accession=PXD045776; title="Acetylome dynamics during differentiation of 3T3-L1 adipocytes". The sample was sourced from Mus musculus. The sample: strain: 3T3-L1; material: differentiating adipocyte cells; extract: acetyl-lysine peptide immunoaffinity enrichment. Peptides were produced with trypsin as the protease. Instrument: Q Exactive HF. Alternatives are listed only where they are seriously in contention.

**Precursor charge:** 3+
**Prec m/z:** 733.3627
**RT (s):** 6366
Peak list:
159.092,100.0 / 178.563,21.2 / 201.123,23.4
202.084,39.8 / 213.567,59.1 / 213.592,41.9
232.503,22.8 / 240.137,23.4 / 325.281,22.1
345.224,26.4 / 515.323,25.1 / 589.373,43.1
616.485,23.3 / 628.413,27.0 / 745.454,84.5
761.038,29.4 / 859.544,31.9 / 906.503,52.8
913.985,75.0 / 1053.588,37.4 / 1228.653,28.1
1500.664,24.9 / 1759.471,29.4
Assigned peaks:
345.224: y3+ +LGR
515.323: y4+ +K(+42.01)
628.413: y5+ +I
906.503: y7+ +YD
1053.588: y8+ +F
202.084: b2+ +SN
159.092: imm W
Suggested sequence: SNIWVAGDAAC(+57.02)FYDIK(+42.01)LGR, probability 90%
Cleavages seen: 6 of 18
Observed mass: 2197.066 Da
Order taken from the database: S1-N2, I3-C11, Y13-D14, L17-R19